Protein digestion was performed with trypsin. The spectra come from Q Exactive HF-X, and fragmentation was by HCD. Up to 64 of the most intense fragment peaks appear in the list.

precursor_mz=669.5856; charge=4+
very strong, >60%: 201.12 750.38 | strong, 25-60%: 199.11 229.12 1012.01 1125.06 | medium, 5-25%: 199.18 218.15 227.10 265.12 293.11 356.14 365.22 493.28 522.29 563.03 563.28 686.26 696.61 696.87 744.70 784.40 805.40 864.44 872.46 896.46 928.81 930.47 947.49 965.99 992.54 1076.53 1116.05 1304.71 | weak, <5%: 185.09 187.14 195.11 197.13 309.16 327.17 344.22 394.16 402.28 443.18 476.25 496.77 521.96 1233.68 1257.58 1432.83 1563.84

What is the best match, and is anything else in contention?
VEPTPEESQDMKALQKELEQFAK
Confidence in the match: 0.99

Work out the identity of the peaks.
| m/z | ion |
|---|---|
| 218.15 | y2 |
| 365.22 | y3 |
| 493.28 | y4 |
| 864.44 | y7 |
| 992.54 | y8 |
| 496.77 | y8++ |
| 1233.68 | y10 |
| 1304.71 | y11 |
| 1432.83 | y12 |
| 1563.84 | y13 |
| 521.96 | y13+++ |
| 947.49 | y16++ |
| 1012.01 | y17++ |
| 1076.53 | y18++ |
| 1125.06 | y19++ |
| 750.38 | y19+++ |
| 229.12 | b2 |
| 476.25 | y4-NH3 |
| 1116.05 | y19-H2O++ |
| 201.12 | a2 |
| 199.11 | int PT |
| 227.10 | int EP |
| 356.14 | int PEE |
| 443.18 | int PEES |
| 686.26 | int PEESQD |
| 522.29 | y13+++ M+1 |

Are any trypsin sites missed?
2, on the C-terminal side of K12 and K16.